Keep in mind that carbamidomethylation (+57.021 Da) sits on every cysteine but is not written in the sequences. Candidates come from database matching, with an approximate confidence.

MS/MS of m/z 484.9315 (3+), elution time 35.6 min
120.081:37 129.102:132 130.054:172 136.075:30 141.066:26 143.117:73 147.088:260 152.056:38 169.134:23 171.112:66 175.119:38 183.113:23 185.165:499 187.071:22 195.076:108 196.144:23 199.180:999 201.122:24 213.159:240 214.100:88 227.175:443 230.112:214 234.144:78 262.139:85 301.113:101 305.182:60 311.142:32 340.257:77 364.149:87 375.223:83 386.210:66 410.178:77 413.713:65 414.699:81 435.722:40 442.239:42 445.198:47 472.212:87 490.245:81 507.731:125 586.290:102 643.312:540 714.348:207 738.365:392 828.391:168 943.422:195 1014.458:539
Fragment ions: y2 (234.14) | y3 (305.18) | y4 (442.24) | y6 (586.29) | y7 (643.31) | y8 (714.35) | y9 (828.39) | y9 2+ (414.70) | y10 (943.42) | y10 2+ (472.21) | y11 (1014.46) | y11 2+ (507.73) | b2 (227.18) | b3 (340.26) | y1-H2O (129.10) | a2 (199.18) | int VA-CO (143.12) | int VA (171.11) | int LV-CO (185.17) | int AD (187.07) | int LV (213.16) | int ADN (301.11)
Best match: LILVADNAGGSHASK
Probability correct: 99%
Other contenders: none
Modified residues: none
Molecular formula: C62H105N19O21
Calculated monoisotopic mass: 1451.7732 Da
Precursor mass error: -0.4 ppm
Explained intensity: 69%
Backbone bonds with an ion: 11 of 14
Source protein: Interferon regulatory factor 2-binding protein 2 (IRF2BP2, Q7Z5L9)
Residues: 428-442
Peptide ends: one end was not made by the enzyme

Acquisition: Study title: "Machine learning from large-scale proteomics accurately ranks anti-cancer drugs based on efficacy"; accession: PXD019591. Sample source (organism): Homo sapiens. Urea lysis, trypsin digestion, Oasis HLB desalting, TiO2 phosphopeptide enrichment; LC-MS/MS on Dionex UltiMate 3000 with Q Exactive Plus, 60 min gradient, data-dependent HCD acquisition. Experimental condition: material: cancer cell line. The sample was digested using trypsin. The mass spectrometer used for acquisition was Q Exactive Plus.